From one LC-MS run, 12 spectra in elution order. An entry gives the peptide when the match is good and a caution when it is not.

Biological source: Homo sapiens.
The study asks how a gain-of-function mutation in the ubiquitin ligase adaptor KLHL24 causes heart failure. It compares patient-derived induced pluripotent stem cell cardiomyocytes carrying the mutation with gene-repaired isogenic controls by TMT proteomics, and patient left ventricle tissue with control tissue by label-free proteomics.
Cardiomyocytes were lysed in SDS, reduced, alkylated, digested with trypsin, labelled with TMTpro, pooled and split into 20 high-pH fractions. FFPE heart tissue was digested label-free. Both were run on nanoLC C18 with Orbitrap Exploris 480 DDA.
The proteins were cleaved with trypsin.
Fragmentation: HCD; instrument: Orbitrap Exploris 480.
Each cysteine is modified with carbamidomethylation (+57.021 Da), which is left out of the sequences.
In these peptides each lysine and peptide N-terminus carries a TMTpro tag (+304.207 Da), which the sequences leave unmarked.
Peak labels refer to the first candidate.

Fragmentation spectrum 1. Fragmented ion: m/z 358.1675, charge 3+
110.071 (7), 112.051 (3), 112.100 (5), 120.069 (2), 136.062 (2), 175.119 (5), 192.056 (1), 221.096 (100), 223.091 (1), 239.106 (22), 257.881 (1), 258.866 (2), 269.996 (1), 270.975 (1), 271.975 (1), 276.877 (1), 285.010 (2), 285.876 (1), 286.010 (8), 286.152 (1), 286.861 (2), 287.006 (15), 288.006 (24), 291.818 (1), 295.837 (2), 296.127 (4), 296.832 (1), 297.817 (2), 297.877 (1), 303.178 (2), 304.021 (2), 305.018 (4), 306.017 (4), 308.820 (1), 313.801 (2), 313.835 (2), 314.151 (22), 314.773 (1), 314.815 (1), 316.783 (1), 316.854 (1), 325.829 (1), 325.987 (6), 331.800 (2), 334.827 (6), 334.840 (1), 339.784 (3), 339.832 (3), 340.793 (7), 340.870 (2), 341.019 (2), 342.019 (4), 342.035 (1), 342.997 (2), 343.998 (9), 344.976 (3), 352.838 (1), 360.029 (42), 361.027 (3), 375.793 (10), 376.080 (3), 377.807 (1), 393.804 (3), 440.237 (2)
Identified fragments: none
Best hit: no peptide assigned

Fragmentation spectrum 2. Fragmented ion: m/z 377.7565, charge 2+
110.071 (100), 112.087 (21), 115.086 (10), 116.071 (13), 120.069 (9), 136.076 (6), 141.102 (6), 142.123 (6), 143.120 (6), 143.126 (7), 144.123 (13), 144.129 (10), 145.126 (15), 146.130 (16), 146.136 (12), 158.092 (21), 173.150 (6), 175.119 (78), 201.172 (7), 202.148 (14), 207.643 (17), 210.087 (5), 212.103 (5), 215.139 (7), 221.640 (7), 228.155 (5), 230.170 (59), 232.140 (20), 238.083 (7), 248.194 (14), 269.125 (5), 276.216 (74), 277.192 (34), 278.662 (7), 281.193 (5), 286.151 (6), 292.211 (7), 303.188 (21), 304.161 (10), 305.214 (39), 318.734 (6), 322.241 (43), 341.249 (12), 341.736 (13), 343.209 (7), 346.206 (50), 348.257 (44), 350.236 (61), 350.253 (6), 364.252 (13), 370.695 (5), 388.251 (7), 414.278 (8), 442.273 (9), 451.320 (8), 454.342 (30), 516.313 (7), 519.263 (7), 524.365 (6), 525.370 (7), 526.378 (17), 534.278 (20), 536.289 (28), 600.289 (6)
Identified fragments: none
Best hit: unassigned

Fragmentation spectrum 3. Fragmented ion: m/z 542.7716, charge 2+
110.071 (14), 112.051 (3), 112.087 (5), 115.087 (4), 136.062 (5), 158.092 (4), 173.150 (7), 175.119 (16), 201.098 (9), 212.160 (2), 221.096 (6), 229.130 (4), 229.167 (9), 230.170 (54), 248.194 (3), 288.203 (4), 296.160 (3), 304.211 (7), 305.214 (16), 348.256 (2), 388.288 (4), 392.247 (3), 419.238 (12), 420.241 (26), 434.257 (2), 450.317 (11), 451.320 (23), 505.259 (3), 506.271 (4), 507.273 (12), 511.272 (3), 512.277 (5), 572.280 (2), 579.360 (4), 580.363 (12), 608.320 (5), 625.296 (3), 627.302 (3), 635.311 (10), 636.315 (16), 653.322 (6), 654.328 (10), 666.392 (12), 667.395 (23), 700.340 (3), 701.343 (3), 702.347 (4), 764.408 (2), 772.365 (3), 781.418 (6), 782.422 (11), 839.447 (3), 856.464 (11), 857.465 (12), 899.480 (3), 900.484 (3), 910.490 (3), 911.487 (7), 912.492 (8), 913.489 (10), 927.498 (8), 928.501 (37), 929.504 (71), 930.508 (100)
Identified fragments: none
Best hit: no confident match

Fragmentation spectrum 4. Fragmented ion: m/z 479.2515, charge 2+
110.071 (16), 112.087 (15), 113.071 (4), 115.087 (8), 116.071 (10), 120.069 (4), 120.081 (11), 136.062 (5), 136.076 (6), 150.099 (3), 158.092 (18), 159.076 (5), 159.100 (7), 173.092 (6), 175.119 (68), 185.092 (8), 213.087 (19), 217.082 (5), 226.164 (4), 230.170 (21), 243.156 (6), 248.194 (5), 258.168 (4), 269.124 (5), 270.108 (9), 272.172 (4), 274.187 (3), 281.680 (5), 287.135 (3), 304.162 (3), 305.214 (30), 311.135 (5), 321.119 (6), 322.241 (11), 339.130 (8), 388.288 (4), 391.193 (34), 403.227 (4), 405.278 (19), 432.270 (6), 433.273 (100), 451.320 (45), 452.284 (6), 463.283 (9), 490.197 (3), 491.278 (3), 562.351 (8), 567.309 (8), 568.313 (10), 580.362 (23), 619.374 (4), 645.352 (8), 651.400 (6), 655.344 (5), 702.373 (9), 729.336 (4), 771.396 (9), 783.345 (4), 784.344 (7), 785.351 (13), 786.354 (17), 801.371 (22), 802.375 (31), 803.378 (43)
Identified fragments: none
Best hit: none found

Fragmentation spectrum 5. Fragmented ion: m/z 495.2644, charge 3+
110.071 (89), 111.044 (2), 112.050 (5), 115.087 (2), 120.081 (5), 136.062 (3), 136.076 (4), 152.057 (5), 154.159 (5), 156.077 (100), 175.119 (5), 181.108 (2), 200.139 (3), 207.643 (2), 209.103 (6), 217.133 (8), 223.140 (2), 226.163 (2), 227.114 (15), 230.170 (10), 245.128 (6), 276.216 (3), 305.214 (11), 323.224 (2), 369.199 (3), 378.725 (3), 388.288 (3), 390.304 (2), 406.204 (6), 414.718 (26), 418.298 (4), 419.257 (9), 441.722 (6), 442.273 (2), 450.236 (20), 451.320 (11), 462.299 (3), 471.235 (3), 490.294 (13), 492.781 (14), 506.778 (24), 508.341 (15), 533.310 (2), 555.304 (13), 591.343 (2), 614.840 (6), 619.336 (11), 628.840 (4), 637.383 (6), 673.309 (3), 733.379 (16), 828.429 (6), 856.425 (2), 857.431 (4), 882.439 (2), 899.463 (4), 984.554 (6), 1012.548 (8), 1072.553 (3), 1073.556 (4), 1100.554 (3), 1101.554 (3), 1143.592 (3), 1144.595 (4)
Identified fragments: none
Best hit: unidentified

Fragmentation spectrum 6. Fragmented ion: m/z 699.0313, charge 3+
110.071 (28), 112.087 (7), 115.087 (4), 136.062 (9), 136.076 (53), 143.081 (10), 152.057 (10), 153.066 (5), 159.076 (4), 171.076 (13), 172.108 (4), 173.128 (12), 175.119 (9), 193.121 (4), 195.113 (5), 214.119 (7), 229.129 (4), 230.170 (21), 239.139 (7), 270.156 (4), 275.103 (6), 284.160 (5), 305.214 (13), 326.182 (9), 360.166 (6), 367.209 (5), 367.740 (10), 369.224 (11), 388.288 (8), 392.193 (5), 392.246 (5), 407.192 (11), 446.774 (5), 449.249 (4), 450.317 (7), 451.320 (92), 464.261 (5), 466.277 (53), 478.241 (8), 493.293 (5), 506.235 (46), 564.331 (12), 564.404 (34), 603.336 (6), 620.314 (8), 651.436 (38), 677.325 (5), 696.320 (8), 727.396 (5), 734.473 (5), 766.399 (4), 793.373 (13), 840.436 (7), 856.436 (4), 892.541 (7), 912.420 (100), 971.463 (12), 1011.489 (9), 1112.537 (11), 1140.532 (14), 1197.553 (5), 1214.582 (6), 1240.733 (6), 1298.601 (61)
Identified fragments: none
Best hit: no reliable match

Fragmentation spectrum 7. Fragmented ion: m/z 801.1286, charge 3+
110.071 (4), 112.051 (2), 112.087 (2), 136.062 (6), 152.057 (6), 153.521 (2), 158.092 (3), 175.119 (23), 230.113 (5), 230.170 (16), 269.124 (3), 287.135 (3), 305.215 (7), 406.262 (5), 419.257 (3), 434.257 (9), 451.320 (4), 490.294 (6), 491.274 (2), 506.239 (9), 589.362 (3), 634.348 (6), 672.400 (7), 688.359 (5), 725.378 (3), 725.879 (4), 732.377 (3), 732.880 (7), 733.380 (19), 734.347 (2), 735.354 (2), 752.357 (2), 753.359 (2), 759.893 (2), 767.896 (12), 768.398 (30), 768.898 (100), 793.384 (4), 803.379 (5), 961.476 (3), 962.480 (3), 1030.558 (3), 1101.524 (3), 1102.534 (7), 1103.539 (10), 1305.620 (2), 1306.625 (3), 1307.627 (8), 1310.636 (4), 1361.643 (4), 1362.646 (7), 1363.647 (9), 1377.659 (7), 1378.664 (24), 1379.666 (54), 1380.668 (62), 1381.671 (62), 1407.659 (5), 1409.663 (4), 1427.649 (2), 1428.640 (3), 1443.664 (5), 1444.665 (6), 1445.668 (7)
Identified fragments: none
Best hit: unidentified

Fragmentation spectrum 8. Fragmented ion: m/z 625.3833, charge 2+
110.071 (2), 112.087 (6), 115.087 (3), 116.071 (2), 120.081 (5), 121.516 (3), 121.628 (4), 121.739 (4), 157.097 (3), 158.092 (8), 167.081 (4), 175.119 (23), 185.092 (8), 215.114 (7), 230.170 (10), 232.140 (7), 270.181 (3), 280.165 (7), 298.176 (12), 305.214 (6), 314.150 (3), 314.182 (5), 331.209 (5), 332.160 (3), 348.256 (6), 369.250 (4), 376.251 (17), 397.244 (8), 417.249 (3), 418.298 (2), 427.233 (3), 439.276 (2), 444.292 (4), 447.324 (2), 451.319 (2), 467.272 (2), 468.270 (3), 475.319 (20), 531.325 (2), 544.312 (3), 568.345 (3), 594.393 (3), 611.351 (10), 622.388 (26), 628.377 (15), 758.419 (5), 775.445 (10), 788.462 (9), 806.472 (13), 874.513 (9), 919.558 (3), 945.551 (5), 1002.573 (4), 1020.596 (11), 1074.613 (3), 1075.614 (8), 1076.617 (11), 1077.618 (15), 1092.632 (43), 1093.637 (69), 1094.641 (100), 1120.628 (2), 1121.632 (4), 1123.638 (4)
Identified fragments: none
Best hit: unidentified

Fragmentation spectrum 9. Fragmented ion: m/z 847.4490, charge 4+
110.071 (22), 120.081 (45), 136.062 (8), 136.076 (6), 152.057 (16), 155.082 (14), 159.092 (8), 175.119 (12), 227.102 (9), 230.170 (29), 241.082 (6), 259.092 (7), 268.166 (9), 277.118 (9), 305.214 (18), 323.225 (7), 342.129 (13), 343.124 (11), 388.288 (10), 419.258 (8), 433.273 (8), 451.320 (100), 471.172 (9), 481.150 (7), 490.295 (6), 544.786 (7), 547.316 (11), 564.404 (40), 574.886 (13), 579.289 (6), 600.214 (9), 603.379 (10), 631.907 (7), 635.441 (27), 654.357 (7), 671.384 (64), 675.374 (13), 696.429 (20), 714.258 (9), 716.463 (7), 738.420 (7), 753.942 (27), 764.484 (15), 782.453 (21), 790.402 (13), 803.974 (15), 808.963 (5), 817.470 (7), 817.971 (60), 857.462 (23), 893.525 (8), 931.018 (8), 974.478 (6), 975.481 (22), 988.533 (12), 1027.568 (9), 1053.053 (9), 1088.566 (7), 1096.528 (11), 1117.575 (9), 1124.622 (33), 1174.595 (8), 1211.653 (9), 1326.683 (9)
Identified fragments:
120.081	Imm-F
305.214	intact tag
342.129	PED internal
433.273	b1
451.320	y1
471.172	PEDE internal
490.295	b2
564.404	y2
574.886	b5++
600.214	PEDEE internal
603.379	b3
631.907	b6++
635.441	y3
696.429	b7++
714.258	PEDEEN internal
716.463	b4
764.484	y4
808.963	b10-NH3++
893.525	y5
Best hit: QGILKNENGAPEDEENFEEAIK
Probability correct: 99%
Precursor error: -4.5 ppm | Share of listed intensity explained: 37% | Source protein: NEDD8-activating enzyme E1 regulatory subunit (NAE1, Q13564)
Probable second peptide in the scan: NQQDGQLEDSPGLWPGAGTIR (3+), giving y1 175.119, b2 547.316, y7 671.384, b3 675.374, b4 790.402, y8 857.462, b6 975.481, y10 1027.568, b7 1088.566, y11 1124.622, y12 1211.653, y13 1326.683

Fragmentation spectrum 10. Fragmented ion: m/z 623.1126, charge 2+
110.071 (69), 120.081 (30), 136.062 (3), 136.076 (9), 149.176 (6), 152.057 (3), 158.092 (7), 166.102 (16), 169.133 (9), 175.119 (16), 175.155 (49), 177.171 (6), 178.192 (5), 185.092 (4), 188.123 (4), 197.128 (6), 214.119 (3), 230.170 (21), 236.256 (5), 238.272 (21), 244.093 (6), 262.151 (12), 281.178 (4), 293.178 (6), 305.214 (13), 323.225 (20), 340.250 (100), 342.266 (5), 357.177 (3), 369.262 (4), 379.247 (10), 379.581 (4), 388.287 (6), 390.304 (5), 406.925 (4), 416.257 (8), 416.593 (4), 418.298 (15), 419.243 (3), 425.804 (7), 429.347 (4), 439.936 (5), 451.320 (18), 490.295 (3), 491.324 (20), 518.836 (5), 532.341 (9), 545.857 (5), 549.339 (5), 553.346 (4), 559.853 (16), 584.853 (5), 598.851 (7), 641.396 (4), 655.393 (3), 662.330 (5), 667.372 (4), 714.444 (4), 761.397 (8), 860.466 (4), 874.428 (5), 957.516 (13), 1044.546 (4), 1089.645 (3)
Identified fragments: none
Best hit: none found

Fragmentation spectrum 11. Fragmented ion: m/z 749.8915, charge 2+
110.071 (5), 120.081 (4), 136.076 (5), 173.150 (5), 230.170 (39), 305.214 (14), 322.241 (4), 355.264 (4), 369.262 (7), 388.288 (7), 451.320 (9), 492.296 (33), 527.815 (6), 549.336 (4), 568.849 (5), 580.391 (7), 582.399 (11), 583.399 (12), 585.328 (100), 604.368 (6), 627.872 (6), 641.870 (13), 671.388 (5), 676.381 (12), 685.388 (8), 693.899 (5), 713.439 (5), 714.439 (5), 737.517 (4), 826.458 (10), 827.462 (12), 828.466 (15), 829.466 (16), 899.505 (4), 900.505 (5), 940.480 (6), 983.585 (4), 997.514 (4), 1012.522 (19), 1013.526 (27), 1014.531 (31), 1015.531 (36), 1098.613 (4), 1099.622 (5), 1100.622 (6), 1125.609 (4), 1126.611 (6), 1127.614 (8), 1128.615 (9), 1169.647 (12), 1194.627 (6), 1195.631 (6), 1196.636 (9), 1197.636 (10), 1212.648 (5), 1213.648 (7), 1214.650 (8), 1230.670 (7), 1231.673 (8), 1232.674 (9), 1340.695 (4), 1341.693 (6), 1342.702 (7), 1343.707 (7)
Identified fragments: none
Best hit: unknown

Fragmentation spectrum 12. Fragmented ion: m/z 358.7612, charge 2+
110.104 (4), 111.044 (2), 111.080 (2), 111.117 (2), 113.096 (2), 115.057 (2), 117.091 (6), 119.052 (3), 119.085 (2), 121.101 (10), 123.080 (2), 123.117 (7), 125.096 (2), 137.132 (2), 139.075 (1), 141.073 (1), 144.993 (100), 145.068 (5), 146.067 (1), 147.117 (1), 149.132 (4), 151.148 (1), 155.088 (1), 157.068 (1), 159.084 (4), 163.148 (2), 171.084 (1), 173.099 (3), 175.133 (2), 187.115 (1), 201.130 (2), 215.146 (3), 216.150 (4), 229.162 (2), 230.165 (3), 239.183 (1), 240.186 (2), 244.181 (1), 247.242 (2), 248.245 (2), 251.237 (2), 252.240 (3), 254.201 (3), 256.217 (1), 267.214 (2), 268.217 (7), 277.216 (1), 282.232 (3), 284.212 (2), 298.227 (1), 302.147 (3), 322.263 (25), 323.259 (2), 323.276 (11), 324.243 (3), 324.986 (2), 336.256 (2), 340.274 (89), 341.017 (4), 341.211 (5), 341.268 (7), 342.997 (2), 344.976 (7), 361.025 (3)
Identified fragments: none
Best hit: unassigned